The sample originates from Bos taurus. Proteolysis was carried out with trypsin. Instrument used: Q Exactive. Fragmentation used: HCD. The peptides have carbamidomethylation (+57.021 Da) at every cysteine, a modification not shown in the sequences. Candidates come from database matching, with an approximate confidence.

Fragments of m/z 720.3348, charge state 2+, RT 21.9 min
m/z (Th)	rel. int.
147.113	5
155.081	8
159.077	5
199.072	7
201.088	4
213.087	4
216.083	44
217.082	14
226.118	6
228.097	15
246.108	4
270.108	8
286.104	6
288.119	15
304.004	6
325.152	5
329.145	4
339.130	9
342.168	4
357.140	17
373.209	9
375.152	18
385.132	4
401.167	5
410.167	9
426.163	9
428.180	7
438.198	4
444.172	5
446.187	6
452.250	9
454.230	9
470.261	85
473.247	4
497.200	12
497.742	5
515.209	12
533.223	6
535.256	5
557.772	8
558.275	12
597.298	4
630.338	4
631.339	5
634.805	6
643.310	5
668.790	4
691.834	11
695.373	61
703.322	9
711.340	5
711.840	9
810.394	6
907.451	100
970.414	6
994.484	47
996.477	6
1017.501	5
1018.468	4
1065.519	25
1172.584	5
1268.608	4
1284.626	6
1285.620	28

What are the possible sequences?
1) ASSEASPDPQPPEK (99%)

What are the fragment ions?
| m/z | ion |
|---|---|
| 147.113 | y_1 |
| 373.209 | y_3 |
| 470.261 | y_4 |
| 695.373 | y_6 |
| 810.394 | y_7 |
| 907.451 | y_8 |
| 454.230 | y_8++ |
| 994.484 | y_9 |
| 497.742 | y_9++ |
| 1065.519 | y_10 |
| 159.077 | b_2 |
| 246.108 | b_3 |
| 375.152 | b_4 |
| 446.187 | b_5 |
| 533.223 | b_6 |
| 970.414 | b_10 |
| 452.250 | y_4-H2O |
| 228.097 | b_3-H2O |
| 357.140 | b_4-H2O |
| 428.180 | b_5-H2O |
| 515.209 | b_6-H2O |
| 199.072 | int. SE-H2O |
| 201.088 | int. EA |
| 213.087 | int. PD |
| 217.082 | int. SE |
| 226.118 | int. PQ |
| 270.108 | int. SEA-H2O |
| 288.119 | int. SEA |
| 438.198 | int. PDPQ |

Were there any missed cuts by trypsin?
No missed sites.

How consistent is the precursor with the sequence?
Calc. m/z 720.3361, error -1.8 ppm.

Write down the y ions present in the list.
y1, y3, y4, y6, y7, y8, y9 and y10.

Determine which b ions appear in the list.
b2, b3, b4, b5, b6 and b10.